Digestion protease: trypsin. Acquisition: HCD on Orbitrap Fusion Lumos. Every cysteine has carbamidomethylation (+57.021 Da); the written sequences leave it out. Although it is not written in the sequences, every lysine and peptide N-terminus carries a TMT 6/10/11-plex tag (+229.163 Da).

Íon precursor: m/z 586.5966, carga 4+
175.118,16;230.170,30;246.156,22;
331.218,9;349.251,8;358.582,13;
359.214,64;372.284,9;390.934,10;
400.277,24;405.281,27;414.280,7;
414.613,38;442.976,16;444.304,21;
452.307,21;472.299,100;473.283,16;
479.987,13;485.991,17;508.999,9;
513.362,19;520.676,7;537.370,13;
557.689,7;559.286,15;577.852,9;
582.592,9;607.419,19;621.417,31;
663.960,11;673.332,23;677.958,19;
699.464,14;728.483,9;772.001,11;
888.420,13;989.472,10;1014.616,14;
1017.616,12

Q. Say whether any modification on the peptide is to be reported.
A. No, nothing to report.

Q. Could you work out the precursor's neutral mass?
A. 2342.357 Da, where the mass equals 4 times (m/z − 1.00728).

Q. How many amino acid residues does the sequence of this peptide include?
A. 15 residues in total.

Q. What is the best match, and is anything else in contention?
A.
#1 KKEPAITSQNSPEAR (confidence 99%)

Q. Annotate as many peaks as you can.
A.
y1: 175.118
cleaved tag: 230.170
y2: 246.156
b3(3+): 358.582
b4(3+): 390.934
b5(3+): 414.613
b6(3+): 452.307
b7(3+): 485.991
b3(2+): 537.370
b9(3+): 557.689
y5: 559.286
b5(2+): 621.417
y6: 673.332
b6(2+): 677.958
b7(2+): 728.483
b8(2+): 772.001
y8: 888.420
y9: 989.472

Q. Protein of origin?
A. Transcription elongation factor A protein 1 (TCEA1, P23193), residues 90 to 104.

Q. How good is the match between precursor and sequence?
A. m/z calculated: 586.5954. Resulting error: +2.0 ppm.

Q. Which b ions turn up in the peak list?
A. b3, b4, b5, b6, b7, b8 and b9.